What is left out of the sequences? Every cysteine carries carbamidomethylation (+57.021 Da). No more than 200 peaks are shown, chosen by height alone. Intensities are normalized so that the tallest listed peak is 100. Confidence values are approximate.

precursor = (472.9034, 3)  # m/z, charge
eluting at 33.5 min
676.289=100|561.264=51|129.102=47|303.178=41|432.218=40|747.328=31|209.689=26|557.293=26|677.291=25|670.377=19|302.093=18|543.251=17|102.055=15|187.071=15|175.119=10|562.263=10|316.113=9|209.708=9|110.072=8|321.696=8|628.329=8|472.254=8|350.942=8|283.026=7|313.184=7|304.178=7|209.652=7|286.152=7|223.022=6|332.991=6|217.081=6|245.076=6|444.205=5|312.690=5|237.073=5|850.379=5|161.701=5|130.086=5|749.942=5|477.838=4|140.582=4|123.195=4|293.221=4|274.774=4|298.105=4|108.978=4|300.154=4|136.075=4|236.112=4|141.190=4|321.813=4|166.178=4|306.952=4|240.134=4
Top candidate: LKEGELADEEQR
Confidence in the match: 98%
PTMs: none
Formula: C58H97N17O24
Error: -0.6 ppm
Neutral mass: 1415.688 Da
Peak labels: imm. E = 102.06, y1+ = 175.12, internal-EG = 187.07, internal-DE-CO = 217.08, internal-DE = 245.08, y2-NH3+ = 286.15, internal-EGE-H2O = 298.11, internal-GEL = 300.15, y2+ = 303.18, internal-EGE = 316.11, y3+ = 432.22, y4-H2O+ = 543.25, b5+ = 557.29, y4+ = 561.26, y4+ 13C = 562.26, b6+ = 670.38, y5+ = 676.29, y5+ 13C = 677.29, y6+ = 747.33

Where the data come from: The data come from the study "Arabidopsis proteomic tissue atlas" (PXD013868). Taxonomy: Arabidopsis thaliana. Sample details: strain: Columbia-0; genotype: wild type. Digestion of the proteins employed trypsin. Setup: Q Exactive HF, HCD.